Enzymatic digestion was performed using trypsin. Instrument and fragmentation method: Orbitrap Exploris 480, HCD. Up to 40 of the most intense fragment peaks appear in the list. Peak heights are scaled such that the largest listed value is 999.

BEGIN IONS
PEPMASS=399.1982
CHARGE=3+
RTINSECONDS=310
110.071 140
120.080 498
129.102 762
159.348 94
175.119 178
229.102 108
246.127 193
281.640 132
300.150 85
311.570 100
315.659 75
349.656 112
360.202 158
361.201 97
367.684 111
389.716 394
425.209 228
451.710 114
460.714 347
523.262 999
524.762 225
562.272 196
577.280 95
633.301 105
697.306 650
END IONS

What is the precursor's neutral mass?
M = (m/z − 1.00728) × 3 = 1194.573 Da.

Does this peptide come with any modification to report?
No, there is none to report.

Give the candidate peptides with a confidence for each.
FKADTAHSYR - 99%

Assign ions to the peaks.
120.080 immonium F; 460.714 y8^2+; 425.209 y3; 524.762 y9^2+; 562.272 y4; 175.119 y1; 110.071 immonium H; 281.640 y4^2+; 451.710 y8-18^2+; 367.684 y6^2+

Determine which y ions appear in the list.
y1, y3, y4, y6, y8 and y9.

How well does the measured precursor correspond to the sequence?
The theoretical m/z is 399.2000, which gives an error of -4.5 ppm.

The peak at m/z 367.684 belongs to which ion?
Ion y6^2+ is the peak at m/z 367.684: the last 6 residues (TAHSYR), charge 2+.

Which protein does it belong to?
XRE family transcriptional regulator (CPZ25_000605, A0A4P9C5P6), residues 158 to 167.